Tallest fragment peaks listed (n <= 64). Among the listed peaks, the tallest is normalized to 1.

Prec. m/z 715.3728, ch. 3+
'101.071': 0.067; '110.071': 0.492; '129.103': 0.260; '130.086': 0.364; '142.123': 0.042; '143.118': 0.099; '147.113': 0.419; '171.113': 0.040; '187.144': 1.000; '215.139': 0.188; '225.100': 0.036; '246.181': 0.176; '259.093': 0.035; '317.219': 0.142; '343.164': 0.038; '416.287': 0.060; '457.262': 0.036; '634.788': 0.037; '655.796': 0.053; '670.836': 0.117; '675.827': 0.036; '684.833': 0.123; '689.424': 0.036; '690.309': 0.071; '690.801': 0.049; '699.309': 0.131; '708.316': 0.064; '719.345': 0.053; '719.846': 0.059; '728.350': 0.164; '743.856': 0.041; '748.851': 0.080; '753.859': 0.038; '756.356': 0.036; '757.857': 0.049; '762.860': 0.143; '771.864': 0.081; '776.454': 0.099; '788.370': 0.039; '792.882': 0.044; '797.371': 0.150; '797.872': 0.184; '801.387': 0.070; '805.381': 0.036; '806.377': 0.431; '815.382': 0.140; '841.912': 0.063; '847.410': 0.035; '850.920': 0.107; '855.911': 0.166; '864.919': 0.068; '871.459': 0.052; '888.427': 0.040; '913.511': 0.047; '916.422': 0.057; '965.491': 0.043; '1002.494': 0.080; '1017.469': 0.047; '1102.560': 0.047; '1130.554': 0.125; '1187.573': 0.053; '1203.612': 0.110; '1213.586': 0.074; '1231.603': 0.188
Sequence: TIEEIREMQTHSSSVVAVK
Estimated probability: 99%
PTMs: none; Calculated mass: 2143.0943 Da; Measured neutral mass: 2143.097 Da; Cleavage: one end was not made by the enzyme; Residues the ladder does not order: T1-I2, E3-E7
What each peak is: 147.113 is y1, 246.181 is y2, 317.219 is y3, 416.287 is y4, 689.424 is y7, 776.454 is y8, 913.511 is y9, 457.262 is y9++, 965.491 is y17++, 215.139 is b2, 871.459 is b7, 1002.494 is b8, 1130.554 is b9, 1231.603 is b10, 684.833 is b11++, 728.350 is b12++, 771.864 is b13++, 815.382 is b14++, 864.919 is b15++, 129.103 is y1-H2O, 130.086 is y1-NH3, 1213.586 is b10-H2O, 675.827 is b11-H2O++, 719.345 is b12-H2O++, 762.860 is b13-H2O++, 806.377 is b14-H2O++, 855.911 is b15-H2O++, 187.144 is a2, 1102.560 is a9, 1203.612 is a10, 143.118 is int VA-CO, 171.113 is int VA, 225.100 is int HS, 259.093 is int EE, 101.071 is imm(Q), 110.071 is imm(H), 719.846 is b12-H2O++ iso1

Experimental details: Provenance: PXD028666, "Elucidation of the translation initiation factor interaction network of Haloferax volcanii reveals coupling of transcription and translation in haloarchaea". The biological material was derived from Haloferax volcanii. The sample: material: cytoplasmic extract, nickel affinity eluate; extract: His6-tag co-affinity isolation, tryptic digest. The protease used was trypsin. Tandem mass spectra were obtained on LTQ Orbitrap Velos by means of HCD fragmentation.